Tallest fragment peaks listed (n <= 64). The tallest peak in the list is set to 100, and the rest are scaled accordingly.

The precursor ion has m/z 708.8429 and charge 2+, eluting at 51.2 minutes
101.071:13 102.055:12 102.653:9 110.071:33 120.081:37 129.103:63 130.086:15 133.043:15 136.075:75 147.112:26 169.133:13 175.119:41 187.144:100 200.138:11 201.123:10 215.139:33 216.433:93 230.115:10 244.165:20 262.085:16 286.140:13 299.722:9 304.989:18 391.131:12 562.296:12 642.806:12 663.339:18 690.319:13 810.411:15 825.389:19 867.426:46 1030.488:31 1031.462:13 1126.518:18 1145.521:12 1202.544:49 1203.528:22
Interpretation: TLGDYGFTSQTAR
P(correct): 0.99
Next best: nothing close
Calculated mass: 1415.6681 Da
Explained intensity: 54%
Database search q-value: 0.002
Order not shown by the fragments: T1-L2, S9-A12
Peak identities:
187.14	a2
136.08	Y immonium
1202.54	y11
867.43	y8
175.12	y1
120.08	F immonium
215.14	b2
1030.49	y9
244.17	a3
663.34	y6
810.41	y7
286.14	internal-LGD
101.07	Q immonium
562.30	y5
1145.52	y10
230.12	internal-QT

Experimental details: Enzyme used for proteolysis: trypsin. Precursors were fragmented using HCD; instrument: Q Exactive HF-X.